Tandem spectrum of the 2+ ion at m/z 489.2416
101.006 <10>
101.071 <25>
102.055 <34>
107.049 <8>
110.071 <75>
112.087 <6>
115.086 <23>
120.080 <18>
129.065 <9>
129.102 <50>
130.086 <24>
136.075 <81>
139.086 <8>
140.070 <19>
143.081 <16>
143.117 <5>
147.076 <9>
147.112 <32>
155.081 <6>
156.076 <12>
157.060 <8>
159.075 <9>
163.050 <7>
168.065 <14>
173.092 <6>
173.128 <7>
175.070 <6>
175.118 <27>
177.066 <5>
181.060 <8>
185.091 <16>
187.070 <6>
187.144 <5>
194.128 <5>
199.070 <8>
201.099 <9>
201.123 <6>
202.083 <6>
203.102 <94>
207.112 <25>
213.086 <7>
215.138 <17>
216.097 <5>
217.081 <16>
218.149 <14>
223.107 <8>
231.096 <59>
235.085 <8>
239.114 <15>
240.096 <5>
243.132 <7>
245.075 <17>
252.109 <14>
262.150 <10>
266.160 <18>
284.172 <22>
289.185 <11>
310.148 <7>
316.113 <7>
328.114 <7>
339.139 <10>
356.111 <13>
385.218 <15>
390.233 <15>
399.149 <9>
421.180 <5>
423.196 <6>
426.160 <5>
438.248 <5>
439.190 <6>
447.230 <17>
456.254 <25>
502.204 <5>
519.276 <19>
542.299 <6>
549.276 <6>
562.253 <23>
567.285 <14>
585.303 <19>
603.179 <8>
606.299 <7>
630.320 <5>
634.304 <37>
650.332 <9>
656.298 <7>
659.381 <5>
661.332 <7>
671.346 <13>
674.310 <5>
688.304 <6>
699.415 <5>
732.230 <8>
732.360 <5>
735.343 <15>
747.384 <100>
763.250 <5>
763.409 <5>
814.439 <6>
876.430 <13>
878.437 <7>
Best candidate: TELDETAAK - firm
Error: -2.7 ppm
Taxon: Vibrio cholerae
Observed mass: 976.469 Da
Order not fixed by the main ion series: none
Peak identities: {"747.384": "y7", "203.102": "a2", "231.096": "b2", "129.102": "y1-H2O", "634.304": "y6", "102.055": "immonium E", "147.112": "y1", "130.086": "y1-NH3", "519.276": "y5", "390.233": "y4", "218.149": "y2", "876.430": "y8", "289.185": "y3", "213.086": "b2-H2O", "201.123": "y2-NH3"}

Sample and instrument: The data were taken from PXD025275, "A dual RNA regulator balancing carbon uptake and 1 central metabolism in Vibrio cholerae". The sample derives from Vibrio cholerae O1 biovar El Tor str. N16961. Protease used: trypsin. Fragmentation by HCD; spectra measured on Q Exactive Plus.